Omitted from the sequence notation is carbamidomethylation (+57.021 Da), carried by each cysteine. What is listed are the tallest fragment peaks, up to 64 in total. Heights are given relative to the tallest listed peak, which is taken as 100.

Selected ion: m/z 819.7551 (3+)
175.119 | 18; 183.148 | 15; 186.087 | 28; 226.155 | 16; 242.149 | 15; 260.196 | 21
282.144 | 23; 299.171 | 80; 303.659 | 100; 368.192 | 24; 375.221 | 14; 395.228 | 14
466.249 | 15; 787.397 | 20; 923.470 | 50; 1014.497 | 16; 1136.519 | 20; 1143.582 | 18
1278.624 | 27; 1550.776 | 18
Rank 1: QGIIAEPAGAASIAALEEM(ox)KDDIK (confidence 0.90)
Mods: oxidation on M19
Molecular formula: C105H177N27O38S
Mass error: -1.4 ppm
Share of listed intensity explained: 57%
Bonds covered: 6 of 23
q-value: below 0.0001
Protein: L-threonine dehydratase (ilvA, A0AAX1K1M0)
Protein positions: 277-300
Organism: Streptococcus mutans
Neutral mass: 2456.243 Da
Residues the ladder does not order: Q1-G2, I4-E6, P7-I13, A14-D21, I23-K24
Peak labels:
186.09 → b2
260.20 → y2
282.14 → b3-NH3
299.17 → b3
368.19 → internal PAGAA
375.22 → y3
395.23 → b4-NH3
923.47 → y18^2
1014.50 → y20-H2O^2
1143.58 → y10-CH4SO
1278.62 → y11

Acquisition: The sample material stems from Streptococcus mutans serotype C. Sample details: material: cytoplasmic membrane; medium: Terleckyj defined medium; genotype: wild type. Proteolysis was carried out with trypsin. Analysis was carried out on Q Exactive HF.